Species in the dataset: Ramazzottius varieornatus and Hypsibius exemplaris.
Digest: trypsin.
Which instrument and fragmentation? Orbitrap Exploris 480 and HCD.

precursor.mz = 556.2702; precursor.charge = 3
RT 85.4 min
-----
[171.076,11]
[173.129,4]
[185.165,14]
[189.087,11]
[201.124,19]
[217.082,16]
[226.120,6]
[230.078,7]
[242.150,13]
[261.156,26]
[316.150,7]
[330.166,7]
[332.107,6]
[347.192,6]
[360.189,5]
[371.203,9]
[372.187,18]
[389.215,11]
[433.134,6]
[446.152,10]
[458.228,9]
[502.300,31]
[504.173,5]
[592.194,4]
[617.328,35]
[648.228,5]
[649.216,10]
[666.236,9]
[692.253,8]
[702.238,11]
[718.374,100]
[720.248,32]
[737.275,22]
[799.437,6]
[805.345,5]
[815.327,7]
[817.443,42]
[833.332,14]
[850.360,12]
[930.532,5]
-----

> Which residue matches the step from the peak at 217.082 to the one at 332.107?
The gap equals 115.025 and corresponds to aspartate (D), which has a residue mass of 115.027.

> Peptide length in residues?
It contains 15 residues.

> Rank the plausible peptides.
TDDNYGALVTDLQNK - confident

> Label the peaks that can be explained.
173.129  int VT-CO
189.087  a2
201.124  int VT
217.082  b2
230.078  int DN
242.150  int LQ
261.156  y2
316.150  int VTD
330.166  int TDL
332.107  b3
371.203  y3-H2O
372.187  y3-NH3
389.215  y3
446.152  b4
458.228  int TDLQ
502.300  y4
592.194  b5-NH3
617.328  y5
648.228  b6-H2O
649.216  b6-NH3
666.236  b6
718.374  y6
720.248  b7-NH3
737.275  b7
799.437  y7-H2O
817.443  y7
833.332  b8-NH3
850.360  b8
930.532  y8

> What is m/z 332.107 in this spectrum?
Ion b3 is the peak at m/z 332.107: the first 3 residues (TDD), charge 1+.

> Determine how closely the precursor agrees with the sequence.
m/z calculated: 556.2688. Resulting error: +2.5 ppm.